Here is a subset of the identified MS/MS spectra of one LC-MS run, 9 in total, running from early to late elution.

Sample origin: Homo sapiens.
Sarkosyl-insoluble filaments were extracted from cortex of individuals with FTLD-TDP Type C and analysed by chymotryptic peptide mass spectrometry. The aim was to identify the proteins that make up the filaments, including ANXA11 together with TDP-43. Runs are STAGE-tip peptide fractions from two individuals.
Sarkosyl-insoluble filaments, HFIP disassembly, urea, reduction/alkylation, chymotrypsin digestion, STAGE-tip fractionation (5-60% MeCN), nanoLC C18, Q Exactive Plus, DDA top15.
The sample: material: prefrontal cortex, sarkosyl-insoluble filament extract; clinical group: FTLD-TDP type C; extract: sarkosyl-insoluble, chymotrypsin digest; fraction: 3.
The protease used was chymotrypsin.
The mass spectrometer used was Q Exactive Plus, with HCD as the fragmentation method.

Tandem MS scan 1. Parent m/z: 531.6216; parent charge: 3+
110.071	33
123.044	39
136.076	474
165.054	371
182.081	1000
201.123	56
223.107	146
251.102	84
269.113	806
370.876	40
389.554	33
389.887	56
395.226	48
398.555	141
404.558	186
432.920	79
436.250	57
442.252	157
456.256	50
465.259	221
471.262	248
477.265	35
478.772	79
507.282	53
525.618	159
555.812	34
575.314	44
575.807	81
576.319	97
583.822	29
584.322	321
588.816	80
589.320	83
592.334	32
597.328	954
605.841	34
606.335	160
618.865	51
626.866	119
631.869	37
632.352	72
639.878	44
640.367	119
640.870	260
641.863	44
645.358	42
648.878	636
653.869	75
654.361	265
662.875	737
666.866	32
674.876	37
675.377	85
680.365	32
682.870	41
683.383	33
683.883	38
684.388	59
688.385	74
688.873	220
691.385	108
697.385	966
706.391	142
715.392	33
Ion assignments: y1 = 182.081; y2 = 269.113; b7²⁺ = 478.772; b8²⁺ = 507.282; b9²⁺ = 555.812; b10²⁺ = 606.335; b11²⁺ = 662.875; b12²⁺ = 706.391; y2-H2O = 251.102; b10-H2O²⁺ = 597.328; b11-H2O²⁺ = 653.869; b11-NH3²⁺ = 654.361; b12-H2O²⁺ = 697.385; p-H2O³⁺ = 525.618; internal-LS = 201.123; imm(Y) = 136.076
Peptide call: KRRRTEEGPTLSY (almost certain)
Bond coverage: 6 of 12

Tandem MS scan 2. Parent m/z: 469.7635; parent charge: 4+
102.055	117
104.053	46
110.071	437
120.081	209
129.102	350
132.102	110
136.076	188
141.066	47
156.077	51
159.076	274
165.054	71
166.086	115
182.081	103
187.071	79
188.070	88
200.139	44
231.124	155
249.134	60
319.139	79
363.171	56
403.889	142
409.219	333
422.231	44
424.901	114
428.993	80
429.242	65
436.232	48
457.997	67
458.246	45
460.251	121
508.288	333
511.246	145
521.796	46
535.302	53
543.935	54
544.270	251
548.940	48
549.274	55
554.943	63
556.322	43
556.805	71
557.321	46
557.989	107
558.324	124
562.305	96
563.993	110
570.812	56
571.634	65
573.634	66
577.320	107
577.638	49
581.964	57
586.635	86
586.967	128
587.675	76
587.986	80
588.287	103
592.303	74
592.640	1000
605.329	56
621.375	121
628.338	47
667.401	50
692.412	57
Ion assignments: y1 = 182.081; y3 = 409.219; y4 = 508.288; y5 = 621.375; y6 = 692.412; y11²⁺ = 667.401; y14³⁺ = 563.993; y15³⁺ = 587.675; b2 = 187.071; b11²⁺ = 628.338; a2 = 159.076; imm(E) = 102.055; imm(Y) = 136.076
Peptide call: DAENIKKKQEALVARY (almost certain)
Bond coverage: 8 of 15

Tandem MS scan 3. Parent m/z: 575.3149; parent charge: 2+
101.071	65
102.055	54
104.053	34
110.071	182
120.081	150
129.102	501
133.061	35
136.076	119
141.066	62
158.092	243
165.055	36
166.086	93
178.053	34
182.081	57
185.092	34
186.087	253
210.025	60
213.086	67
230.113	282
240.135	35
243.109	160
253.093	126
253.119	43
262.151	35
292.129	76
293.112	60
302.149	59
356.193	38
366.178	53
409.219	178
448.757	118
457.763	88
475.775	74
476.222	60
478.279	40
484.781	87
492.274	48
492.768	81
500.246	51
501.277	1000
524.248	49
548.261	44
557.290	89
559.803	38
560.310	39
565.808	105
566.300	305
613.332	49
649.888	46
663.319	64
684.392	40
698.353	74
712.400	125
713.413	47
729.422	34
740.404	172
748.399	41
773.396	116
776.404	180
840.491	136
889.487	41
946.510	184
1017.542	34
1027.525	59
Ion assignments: y1 = 182.081; b4 = 500.246; b5 = 613.332; b6 = 712.400; b7 = 840.491; b8²⁺ = 484.781; y2-H2O = 292.129; y2-NH3 = 293.112; b8-H2O²⁺ = 475.775; imm(Q) = 101.071; imm(E) = 102.055; imm(Y) = 136.076
Peptide call: RVEDLVKQY (almost certain)
Bond coverage: 5 of 8

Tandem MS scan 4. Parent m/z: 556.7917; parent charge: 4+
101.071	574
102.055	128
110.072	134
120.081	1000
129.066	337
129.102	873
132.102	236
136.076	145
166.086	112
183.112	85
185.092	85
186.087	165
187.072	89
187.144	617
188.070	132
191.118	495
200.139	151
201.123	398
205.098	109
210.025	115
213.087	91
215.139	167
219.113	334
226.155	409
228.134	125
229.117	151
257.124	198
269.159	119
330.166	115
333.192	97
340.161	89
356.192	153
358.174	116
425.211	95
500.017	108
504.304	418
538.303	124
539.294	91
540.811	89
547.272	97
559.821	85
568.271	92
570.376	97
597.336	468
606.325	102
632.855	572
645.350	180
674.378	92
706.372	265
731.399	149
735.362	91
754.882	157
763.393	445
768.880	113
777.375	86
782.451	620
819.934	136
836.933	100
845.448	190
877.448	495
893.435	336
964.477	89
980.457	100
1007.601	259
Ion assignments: y1 = 132.102; y5 = 570.376; y7 = 782.451; y9 = 1007.601; y9²⁺ = 504.304; y11²⁺ = 597.336; y12²⁺ = 632.855; y13²⁺ = 706.372; y14²⁺ = 763.393; y15²⁺ = 819.934; y16²⁺ = 877.448; b2 = 129.066; b3 = 257.124; b4 = 358.174; y10-H2O²⁺ = 559.821; y13-CH4SO²⁺ = 674.378; y14-CH4SO²⁺ = 731.399; y14-NH3²⁺ = 754.882; y16-CH4SO²⁺ = 845.448; b4-H2O = 340.161; b6-H2O = 568.271; a2 = 101.071; internal-TLD = 330.166; imm(E) = 102.055
Peptide call: AGQTLDINM(+15.99)AGEPKPDRPKGL (almost certain)
Bond coverage: 13 of 20

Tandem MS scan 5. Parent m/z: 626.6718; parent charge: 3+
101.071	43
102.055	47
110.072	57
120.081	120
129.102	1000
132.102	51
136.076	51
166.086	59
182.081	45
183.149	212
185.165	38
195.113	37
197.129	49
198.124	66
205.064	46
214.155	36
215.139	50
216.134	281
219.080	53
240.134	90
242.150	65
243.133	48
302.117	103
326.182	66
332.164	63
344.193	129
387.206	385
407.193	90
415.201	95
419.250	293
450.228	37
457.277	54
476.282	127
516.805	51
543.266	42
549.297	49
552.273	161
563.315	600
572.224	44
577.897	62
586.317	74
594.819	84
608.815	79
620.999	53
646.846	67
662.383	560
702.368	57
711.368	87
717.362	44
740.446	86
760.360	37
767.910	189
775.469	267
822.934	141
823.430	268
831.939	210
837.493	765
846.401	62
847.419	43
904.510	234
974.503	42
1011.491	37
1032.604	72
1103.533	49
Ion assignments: y1 = 132.102; y4 = 476.282; y5 = 563.315; y6 = 662.383; y7 = 775.469; y8 = 904.510; y9 = 1032.604; y9²⁺ = 516.805; y11²⁺ = 646.846; y12²⁺ = 711.368; y13²⁺ = 767.910; y14²⁺ = 831.939; b2 = 216.134; b3 = 344.193; b4 = 457.277; b5 = 586.317; b6 = 717.362; b7 = 846.401; b8 = 974.503; b9 = 1103.533; b9²⁺ = 552.273; b10²⁺ = 608.815; y12-H2O²⁺ = 702.368; y14-H2O²⁺ = 822.934; y14-NH3²⁺ = 823.430; b2-H2O = 198.124; b3-H2O = 326.182; b9-H2O²⁺ = 543.266; p-NH3³⁺ = 620.999; internal-QL-CO = 214.155; internal-LE-CO = 215.139; internal-QL = 242.150; internal-LE = 243.133; imm(Q) = 101.071; imm(E) = 102.055
Peptide call: SKQLEMEKEIVSSTRL (almost certain)
Bond coverage: 12 of 15

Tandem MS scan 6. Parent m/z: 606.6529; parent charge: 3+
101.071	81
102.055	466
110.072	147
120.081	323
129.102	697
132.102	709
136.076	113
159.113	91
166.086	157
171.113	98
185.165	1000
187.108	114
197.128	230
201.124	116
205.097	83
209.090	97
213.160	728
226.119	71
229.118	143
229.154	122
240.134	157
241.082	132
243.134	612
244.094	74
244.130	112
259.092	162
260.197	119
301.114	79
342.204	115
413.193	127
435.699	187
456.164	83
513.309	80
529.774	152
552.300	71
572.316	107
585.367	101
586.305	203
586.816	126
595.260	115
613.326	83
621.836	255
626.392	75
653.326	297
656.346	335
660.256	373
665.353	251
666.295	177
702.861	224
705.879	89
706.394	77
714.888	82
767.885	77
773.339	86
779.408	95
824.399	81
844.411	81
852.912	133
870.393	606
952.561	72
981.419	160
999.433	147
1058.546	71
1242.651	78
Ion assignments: y1 = 132.102; b4 = 513.309; b9 = 1058.546; b9²⁺ = 529.774; b11 = 1242.651; b11²⁺ = 621.836; b12²⁺ = 665.353; b13²⁺ = 714.888; b14²⁺ = 779.408; y2-H2O = 243.134; y15-NH3²⁺ = 844.411; b11-NH3²⁺ = 613.326; b12-H2O²⁺ = 656.346; b13-H2O²⁺ = 705.879; imm(E) = 102.055
Peptide call: LKDRMVNSNLASVEEL (almost certain)
Bond coverage: 7 of 15

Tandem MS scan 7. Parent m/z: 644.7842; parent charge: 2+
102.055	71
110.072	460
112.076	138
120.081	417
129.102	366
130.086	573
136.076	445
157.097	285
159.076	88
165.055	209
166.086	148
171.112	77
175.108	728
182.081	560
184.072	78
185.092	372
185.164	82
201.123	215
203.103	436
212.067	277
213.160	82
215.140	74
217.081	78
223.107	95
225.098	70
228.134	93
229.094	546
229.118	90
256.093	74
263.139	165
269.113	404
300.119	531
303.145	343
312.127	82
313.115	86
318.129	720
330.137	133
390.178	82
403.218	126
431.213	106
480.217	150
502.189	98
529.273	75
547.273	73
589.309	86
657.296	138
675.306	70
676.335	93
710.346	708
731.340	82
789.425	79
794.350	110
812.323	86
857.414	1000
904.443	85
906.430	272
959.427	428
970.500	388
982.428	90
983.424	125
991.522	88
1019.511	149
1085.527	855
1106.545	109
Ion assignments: y1 = 166.086; y2 = 303.145; y6 = 731.340; y8 = 959.427; y8²⁺ = 480.217; b2 = 229.094; b3 = 330.137; b2-NH3 = 212.067; b3-H2O = 312.127; b3-NH3 = 313.115; imm(E) = 102.055; imm(H) = 110.072; imm(F) = 120.081
Peptide call: NNTPMDEALHF (almost certain)
Bond coverage: 5 of 10
Apparently also in the isolation window: TTDLFGRDLSY (2+, m/z 644.31): y1 = 182.081; b2 = 203.103; y2 = 269.113; b3 = 318.129; b4 = 431.213; y6 = 710.346; y7 = 857.414; b8 = 906.430; y8 = 970.500; b9 = 1019.511; y9 = 1085.527; b10 = 1106.545

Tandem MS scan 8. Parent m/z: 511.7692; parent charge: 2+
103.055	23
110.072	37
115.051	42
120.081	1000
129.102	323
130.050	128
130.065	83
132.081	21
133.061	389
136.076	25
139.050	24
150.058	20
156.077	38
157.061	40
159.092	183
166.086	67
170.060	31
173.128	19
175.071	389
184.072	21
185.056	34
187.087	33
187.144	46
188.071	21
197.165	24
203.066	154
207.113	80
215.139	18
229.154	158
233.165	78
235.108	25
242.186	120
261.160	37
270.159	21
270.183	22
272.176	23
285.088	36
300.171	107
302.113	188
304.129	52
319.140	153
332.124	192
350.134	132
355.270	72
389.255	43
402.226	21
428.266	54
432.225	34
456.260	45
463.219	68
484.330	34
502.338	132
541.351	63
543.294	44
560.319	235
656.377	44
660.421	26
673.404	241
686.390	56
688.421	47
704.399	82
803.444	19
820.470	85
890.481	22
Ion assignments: y1 = 133.061; y2 = 319.140; y3 = 432.225; y4 = 560.319; y5 = 673.404; y6 = 820.470; b2 = 203.066; b3 = 350.134; b4 = 463.219; b6 = 704.399; b7 = 890.481; y1-H2O = 115.051; y2-NH3 = 302.113; y4-NH3 = 543.294; y5-NH3 = 656.377; y6-NH3 = 803.444; y6-NH3²⁺ = 402.226; b2-H2O = 185.056; b3-H2O = 332.124; b6-H2O = 686.390; a2 = 175.071; internal-SF-CO = 207.113; internal-FL-CO = 233.165; internal-SF = 235.108; internal-LK = 242.186; internal-FL = 261.160; internal-IW-CO = 272.176; internal-IW = 300.171; internal-LKI = 355.270; internal-FLK = 389.255; internal-KIW = 428.266; internal-FLKI = 502.338; internal-LKIW = 541.351; imm(F) = 120.081; imm(W) = 159.092
Peptide call: DSFLKIWN (almost certain)
Bond coverage: 6 of 7

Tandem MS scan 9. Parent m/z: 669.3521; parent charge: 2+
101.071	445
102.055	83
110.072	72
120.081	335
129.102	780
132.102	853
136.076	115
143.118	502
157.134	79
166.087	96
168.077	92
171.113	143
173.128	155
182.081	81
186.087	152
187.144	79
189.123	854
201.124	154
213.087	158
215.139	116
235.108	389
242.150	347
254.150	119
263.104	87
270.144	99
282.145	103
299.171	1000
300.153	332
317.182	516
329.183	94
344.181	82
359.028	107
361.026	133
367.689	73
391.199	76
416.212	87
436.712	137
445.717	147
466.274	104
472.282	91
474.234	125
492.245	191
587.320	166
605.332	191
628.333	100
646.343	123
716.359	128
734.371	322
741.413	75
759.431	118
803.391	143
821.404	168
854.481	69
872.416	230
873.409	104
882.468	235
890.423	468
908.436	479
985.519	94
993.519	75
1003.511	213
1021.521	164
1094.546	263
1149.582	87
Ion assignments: y1 = 132.102; y2 = 189.123; y3 = 317.182; b2 = 263.104; b3 = 391.199; b4 = 492.245; b5 = 605.332; b6 = 734.371; b6²⁺ = 367.689; b7 = 821.404; b8 = 908.436; b9 = 1021.521; b10 = 1149.582; y2-H2O = 171.113; y3-H2O = 299.171; y3-NH3 = 300.153; b4-H2O = 474.234; b5-H2O = 587.320; b6-H2O = 716.359; b7-H2O = 803.391; b8-H2O = 890.423; b8-H2O²⁺ = 445.717; b9-H2O = 1003.511; a2 = 235.108; a9 = 993.519; internal-SI-CO = 173.128; internal-QG = 186.087; internal-TL-CO = 187.144; internal-SI = 201.124; internal-TL = 215.139; internal-IQ = 242.150; internal-SIQ = 329.183; internal-TLE = 344.181; internal-SSIQ = 416.212; imm(Q) = 101.071; imm(E) = 102.055; imm(F) = 120.081
Peptide call: DFKTLESSIQGL (almost certain)
Bond coverage: 10 of 11